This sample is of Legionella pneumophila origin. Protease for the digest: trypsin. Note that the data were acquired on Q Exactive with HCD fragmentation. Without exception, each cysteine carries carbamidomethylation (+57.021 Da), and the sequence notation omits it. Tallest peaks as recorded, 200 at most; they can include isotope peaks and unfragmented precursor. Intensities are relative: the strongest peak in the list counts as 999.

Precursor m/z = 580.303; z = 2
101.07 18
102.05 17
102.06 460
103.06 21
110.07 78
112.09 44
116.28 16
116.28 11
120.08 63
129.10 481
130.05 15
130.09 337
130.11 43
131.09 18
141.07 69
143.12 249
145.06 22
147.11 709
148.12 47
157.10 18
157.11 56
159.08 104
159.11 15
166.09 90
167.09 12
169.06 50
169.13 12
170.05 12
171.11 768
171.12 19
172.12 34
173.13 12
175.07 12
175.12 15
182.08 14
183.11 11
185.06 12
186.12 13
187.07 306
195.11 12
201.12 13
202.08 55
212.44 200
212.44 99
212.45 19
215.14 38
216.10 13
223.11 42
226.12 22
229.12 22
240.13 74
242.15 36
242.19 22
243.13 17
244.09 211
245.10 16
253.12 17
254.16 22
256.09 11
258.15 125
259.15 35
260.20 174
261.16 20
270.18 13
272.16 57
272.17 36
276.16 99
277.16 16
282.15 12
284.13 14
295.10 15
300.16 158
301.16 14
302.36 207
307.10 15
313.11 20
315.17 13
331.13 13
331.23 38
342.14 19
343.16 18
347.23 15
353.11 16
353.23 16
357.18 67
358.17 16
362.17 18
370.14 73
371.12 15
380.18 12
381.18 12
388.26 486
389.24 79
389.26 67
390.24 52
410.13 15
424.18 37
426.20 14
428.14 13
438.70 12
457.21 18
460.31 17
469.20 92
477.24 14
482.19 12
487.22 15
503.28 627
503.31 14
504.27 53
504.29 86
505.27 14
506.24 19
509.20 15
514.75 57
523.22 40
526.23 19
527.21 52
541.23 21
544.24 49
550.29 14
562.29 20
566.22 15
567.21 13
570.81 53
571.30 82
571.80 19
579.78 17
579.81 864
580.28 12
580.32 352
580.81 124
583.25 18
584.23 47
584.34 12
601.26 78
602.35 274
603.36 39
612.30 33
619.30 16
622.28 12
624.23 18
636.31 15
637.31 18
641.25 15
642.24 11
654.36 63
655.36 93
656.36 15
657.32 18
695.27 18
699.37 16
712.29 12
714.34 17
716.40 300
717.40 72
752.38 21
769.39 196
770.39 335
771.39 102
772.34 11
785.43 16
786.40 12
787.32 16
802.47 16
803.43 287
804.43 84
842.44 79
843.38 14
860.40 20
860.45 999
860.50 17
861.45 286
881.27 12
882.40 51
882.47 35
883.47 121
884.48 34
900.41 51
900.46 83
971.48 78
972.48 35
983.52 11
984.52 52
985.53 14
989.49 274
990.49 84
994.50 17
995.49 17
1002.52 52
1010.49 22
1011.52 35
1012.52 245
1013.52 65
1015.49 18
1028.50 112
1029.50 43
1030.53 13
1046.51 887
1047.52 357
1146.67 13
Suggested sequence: LGEGSNVDGAIK 0.99
Mods: none
Molecular formula: C48H82N14O19
Theoretical neutral mass: 1158.5881 Da
Share of listed intensity explained: 62%
Bonds covered: 11 of 11
Peptide ends: one end was not made by the enzyme
Ions assigned:
860.45	y(9)
1046.51	y(11)
171.11	b(2)
147.11	y(1)
503.28	y(5)
388.26	y(4)
129.10	y(1)-H2O
102.06	imm. E
1047.52	y(11) isotope
130.09	y(1)-NH3
187.07	internal GE
716.40	y(7)
803.43	y(8)
861.45	y(9) isotope
989.49	y(10)
602.35	y(6)
143.12	a(2)
244.09	internal GEG
260.20	y(2)
300.16	b(3)
1028.50	y(11)-H2O
159.08	internal GE-CO
504.29	y(5) isotope
804.43	y(8) isotope
990.49	y(10) isotope
571.30	prec-H2O(2+)
842.44	y(9)-H2O
971.48	y(10)-H2O
717.40	y(7) isotope
357.18	b(4)
389.26	y(4) isotope
272.16	a(3)
514.75	y(11)-H2O(2+)
202.08	internal SN
882.40	b(10)-H2O
900.41	b(10)
169.06	internal GE-H2O
148.12	y(1) isotope
130.11	y(1)-H2O isotope
1029.50	y(11)-H2O isotope
603.36	y(6) isotope
331.23	y(3)
242.15	internal GAI
972.48	y(10)-H2O isotope
172.12	b(2) isotope
242.19	y(2)-H2O
145.06	internal GS
103.06	imm. E isotope
541.23	b(6)-NH3
571.80	prec-H2O(2+) isotope
343.16	internal VDGA
657.32	b(7)
131.09	y(1)-NH3 isotope
699.37	y(7)-NH3
358.17	internal GSNV
245.10	internal GEG isotope
426.20	b(5)-H2O
301.16	b(3) isotope
331.13	internal GEGS
584.34	y(6)-H2O
282.15	b(3)-H2O
786.40	y(8)-NH3